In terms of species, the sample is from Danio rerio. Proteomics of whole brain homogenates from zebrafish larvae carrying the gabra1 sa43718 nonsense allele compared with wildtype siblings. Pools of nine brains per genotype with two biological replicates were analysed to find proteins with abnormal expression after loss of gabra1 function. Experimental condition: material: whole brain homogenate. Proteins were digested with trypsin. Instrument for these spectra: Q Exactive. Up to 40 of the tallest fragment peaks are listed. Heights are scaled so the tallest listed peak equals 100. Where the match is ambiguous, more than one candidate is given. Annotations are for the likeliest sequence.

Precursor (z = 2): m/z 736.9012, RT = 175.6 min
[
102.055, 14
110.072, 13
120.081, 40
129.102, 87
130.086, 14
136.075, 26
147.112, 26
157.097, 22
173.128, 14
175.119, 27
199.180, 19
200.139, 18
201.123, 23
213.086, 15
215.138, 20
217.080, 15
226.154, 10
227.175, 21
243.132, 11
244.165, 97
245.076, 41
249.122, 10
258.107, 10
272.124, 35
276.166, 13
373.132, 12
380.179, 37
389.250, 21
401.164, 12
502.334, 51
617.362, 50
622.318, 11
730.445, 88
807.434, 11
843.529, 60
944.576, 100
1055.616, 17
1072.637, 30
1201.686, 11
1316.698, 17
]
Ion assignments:
175.12  y1
276.17  y2
389.25  y3
502.33  y4
617.36  y5
730.45  y6
843.53  y7
944.58  y8
1072.64  y9
1201.69  y10
1316.70  y11
157.10  b2
272.12  b3
401.16  b4
1055.62  y9-NH3
129.10  a2
199.18  internal-II-CO
215.14  internal-TI
217.08  internal-DE-CO
227.18  internal-II
245.08  internal-DE
258.11  internal-EQ
373.13  internal-DEQ
102.06  imm E
Possible peptides: {"GVDEQTIIDILTR": 0.99}
PTMs: none
Formula: C63H109N17O23
Monoisotopic mass: 1471.7882 Da
Error: -0.3 ppm
Cleavages seen: 11 of 12
From protein: Annexin (anxa2b, A8E5G1)
Location: 49-61
Order taken from the database: G1-V2